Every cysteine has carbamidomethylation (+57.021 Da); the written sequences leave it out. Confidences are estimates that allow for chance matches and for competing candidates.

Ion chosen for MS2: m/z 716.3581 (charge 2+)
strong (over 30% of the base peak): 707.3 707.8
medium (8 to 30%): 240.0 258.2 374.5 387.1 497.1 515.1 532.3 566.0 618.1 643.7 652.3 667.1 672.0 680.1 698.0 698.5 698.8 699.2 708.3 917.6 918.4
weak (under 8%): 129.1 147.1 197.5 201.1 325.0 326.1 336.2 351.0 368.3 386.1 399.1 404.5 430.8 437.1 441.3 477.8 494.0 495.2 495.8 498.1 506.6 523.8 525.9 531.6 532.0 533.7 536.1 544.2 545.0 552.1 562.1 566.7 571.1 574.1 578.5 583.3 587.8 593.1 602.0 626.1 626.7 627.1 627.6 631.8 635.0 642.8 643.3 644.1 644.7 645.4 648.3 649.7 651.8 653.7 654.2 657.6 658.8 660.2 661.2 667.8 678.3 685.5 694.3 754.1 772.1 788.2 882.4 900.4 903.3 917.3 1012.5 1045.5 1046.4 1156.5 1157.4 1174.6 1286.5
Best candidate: EQEKEQQKQEK
Match confidence: almost certain, 99%
Could also be: none close
Modified residues: none; Elemental formula: C58H98N18O24; Precursor mass error: +1.1 ppm; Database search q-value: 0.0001; Protein match: TBC1 domain family member 10B (Tbc1d10b, Q8BHL3); Measured neutral mass: 1430.702 Da; Order not shown by the fragments: K8-E10
Annotated peaks: {"prec-H2O 2+": 707.3, "y_7": 917.6, "b_4-H2O": 497.1, "y_10 2+": 652.3, "b_2-H2O": 240.0, "b_2 or y_2-H2O": 258.2, "b_3": 387.1, "y_4": 532.3, "b_4": 515.1, "y_8": 1045.5, "y_1": 147.1, "y_9": 1174.6, "b_7-H2O": 882.4, "b_5": 644.1, "y_1-H2O": 129.1}

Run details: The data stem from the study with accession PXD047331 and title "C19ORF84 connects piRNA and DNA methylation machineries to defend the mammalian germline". The sample originates from Mus musculus. The digesting enzyme was trypsin. Fragmentation by HCD; spectra measured on Orbitrap Fusion Lumos. Fragment masses are of low resolution, good to about 0.5 m/z.